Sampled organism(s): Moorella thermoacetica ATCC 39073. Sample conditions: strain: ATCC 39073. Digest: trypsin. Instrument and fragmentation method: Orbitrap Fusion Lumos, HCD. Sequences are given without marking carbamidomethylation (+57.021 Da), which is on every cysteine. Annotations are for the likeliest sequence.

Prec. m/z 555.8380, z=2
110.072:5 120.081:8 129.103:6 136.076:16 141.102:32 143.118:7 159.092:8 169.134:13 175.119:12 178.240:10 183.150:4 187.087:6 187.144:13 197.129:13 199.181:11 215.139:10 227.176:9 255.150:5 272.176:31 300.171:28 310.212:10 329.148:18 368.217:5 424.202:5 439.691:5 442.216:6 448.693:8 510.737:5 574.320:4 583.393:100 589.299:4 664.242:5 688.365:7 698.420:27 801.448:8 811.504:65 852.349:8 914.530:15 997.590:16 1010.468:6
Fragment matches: 175.119: y_1, 583.393: y_5, 698.420: y_6, 811.504: y_7, 997.590: y_8, 300.171: b_2, 272.176: a_2, 169.134: int PV-28, 197.129: int PV, 310.212: int PVL, 159.092: Imm-W
Peptide call: IWLDPVLVR (99%)
Modifications: none
Formula: C54H87N13O12
Error: +1.6 ppm
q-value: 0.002
Observed mass: 1109.661 Da